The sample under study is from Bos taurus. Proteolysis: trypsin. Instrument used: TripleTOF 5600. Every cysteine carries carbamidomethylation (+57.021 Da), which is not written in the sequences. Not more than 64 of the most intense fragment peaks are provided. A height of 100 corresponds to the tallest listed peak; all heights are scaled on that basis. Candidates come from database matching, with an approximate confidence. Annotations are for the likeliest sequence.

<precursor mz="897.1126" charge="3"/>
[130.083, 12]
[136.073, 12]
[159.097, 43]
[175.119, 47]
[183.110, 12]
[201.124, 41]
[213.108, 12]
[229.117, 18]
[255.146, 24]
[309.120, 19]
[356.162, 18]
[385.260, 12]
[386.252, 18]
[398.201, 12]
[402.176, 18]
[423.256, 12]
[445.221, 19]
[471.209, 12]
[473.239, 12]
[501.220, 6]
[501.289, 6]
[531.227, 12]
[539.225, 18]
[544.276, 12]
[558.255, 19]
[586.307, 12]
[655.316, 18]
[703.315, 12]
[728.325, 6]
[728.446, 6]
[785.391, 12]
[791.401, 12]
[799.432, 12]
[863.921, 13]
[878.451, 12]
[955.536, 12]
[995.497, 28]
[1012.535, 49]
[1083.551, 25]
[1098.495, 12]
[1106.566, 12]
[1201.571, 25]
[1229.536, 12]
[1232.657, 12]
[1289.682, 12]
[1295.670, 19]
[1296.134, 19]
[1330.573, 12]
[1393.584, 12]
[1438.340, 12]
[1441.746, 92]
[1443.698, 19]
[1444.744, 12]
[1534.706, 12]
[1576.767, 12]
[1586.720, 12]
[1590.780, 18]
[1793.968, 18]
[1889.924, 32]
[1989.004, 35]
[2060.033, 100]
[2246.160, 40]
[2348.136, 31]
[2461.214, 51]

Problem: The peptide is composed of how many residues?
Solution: Length: 23 residues.

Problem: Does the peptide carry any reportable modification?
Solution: No modifications to list.

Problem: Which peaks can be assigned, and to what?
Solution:
175.119	y1 +R
385.260	y3 +LP
1012.535	y8
1083.551	y9 +A
1441.746	y12 +PNF
799.432	y13^2+ +R
1889.924	y15 +YE
1989.004	y16 +V
2060.033	y17 +A
2246.160	y18 +W
2461.214	y21 +GGT
229.117	b2 +VE
255.146	y2-17
995.497	y8-17
201.124	a2
402.176	int GGTW
136.073	imm Y

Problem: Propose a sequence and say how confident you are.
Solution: VEGGTWAVYERPNFAGYMYILPR, probability 99%